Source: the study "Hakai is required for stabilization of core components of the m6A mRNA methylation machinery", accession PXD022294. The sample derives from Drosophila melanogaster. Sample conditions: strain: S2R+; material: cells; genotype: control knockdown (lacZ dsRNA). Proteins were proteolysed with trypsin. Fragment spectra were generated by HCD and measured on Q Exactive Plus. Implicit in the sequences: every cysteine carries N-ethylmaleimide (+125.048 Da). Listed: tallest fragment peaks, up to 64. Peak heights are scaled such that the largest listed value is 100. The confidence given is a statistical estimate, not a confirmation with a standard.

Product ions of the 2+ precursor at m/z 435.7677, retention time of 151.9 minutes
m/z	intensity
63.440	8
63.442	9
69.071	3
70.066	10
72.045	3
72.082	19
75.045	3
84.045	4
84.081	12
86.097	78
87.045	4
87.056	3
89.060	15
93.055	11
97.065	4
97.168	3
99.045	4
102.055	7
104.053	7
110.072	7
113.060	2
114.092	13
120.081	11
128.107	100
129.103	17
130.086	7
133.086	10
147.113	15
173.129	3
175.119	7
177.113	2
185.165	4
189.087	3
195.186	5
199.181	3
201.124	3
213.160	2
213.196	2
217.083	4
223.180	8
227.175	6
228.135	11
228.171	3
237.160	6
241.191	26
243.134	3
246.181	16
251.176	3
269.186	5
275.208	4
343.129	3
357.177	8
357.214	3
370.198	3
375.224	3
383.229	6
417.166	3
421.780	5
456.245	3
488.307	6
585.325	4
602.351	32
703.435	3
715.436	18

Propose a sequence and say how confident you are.
(ac)-LLNLEVK (strong)

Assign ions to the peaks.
{"y1": 147.113, "y2": 246.181, "y3": 375.224, "y4": 488.307, "y5": 602.351, "y6": 715.436, "b2": 269.186, "b3": 383.229, "y1-H2O": 129.103, "y1-NH3": 130.086, "y2-H2O": 228.171, "y3-H2O": 357.214, "y5-NH3": 585.325, "b2-H2O": 251.176, "a1": 128.107, "a2": 241.191, "int LN": 228.135, "int LE": 243.134, "int NLE": 357.177, "int NLEV": 456.245, "imm V": 72.082, "imm E-H2O": 84.045, "imm K-NH3": 84.081, "imm L/I": 86.097, "imm N": 87.056, "imm E": 102.055}

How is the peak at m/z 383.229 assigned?
The ion b3 accounts for m/z 383.229: the first 3 residues (LLN), charge 1+.

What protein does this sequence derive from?
Tubulin-specific chaperone D (Tbcd, Q9VQ78), residues 1062 to 1068.

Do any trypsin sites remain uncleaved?
No, none.

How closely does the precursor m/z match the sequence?
The calculated m/z comes out at 435.7684, for an error of -1.6 ppm.